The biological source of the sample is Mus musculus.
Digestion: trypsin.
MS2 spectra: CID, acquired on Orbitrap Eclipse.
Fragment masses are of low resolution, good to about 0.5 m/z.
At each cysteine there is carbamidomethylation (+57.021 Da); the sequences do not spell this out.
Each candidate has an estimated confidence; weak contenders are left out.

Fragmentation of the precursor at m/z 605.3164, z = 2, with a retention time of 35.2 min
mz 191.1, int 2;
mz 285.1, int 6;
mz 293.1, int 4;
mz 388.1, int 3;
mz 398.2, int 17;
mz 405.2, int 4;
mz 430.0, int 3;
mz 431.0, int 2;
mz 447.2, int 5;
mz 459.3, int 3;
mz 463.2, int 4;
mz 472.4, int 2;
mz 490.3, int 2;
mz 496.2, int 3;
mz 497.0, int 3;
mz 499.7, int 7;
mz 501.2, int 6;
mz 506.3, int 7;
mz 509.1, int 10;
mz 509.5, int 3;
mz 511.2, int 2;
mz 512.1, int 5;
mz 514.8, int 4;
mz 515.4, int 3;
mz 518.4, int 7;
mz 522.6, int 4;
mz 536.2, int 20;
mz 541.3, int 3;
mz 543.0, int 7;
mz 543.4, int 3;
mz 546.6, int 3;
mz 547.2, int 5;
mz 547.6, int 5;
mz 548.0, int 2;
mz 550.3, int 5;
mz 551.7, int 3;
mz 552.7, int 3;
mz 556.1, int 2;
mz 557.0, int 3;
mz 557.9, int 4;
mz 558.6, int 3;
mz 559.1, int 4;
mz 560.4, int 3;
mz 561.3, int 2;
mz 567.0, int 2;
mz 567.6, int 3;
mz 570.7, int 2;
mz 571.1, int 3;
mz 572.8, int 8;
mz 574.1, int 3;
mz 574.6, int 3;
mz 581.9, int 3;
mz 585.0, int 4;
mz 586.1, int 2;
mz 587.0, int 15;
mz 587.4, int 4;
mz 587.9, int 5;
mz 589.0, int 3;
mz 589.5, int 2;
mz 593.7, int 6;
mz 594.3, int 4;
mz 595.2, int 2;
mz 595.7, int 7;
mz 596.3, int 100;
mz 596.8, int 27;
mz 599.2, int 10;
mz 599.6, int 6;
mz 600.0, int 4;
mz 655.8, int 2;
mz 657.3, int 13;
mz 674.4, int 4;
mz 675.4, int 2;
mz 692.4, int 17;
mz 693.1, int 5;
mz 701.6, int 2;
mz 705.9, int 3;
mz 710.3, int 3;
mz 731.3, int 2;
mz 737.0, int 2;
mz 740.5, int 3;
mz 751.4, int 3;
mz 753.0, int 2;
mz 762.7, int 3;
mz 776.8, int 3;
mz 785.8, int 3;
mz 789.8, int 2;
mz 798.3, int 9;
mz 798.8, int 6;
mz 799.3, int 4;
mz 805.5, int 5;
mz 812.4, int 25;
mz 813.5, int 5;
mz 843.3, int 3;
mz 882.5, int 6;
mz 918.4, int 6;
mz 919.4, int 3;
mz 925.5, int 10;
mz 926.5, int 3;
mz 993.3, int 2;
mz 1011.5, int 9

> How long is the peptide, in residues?
Its length is 9 residues.

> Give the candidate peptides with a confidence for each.
QYLLRPQEY
Confidence in the match: 99%
Alternatives: -

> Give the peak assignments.
388.1 -> b3-NH3, 405.2 -> b3, 501.2 -> b4-NH3, 536.2 -> y4, 596.3 -> precursor-H2O²⁺, 657.3 -> b5-NH3, 692.4 -> y5, 805.5 -> y6, 882.5 -> b7-NH3, 918.4 -> y7, 919.4 -> y7 iso1, 1011.5 -> b8-NH3